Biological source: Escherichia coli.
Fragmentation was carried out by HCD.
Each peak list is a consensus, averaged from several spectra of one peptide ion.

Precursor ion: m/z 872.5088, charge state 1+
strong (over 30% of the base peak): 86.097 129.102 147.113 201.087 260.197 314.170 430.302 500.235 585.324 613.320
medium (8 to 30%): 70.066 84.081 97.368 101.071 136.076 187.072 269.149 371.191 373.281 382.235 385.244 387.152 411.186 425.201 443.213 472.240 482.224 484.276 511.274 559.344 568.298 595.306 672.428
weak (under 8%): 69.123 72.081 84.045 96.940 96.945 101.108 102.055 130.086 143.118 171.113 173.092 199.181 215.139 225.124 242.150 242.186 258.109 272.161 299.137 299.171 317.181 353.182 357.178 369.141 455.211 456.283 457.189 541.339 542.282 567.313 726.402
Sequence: AELEGIIK
Reliability: firm
Runners-up: nothing close
Chemical formula: C39H69N9O13; Share of listed intensity explained: 75%; Backbone bonds with an ion: 6 of 7; Residues whose order the peaks leave open: A1-E2
Assigned peaks: immonium E-H2O (84.045) | immonium K-NH3 (84.081) | immonium L/I (86.097) | immonium K (101.108) | immonium E (102.055) | y1-H2O (129.102) | int. GI-CO (143.118) | y1 (147.113) | int. GI (171.113) | a2 (173.092) | int. EG (187.072) | b2 (201.087) | y2-H2O (242.186) | y2 (260.197) | b3 (314.170) | y3 (373.281) | b4-H2O (425.201) | y4 (430.302) | b4 (443.213) | a5 (472.240) | b5-H2O (482.224) | b5 (500.235) | y5-H2O (541.339) | y5 (559.344) | a6 (585.324) | b6-H2O (595.306) | b6 (613.320) | y6 (672.428) | b7 (726.402)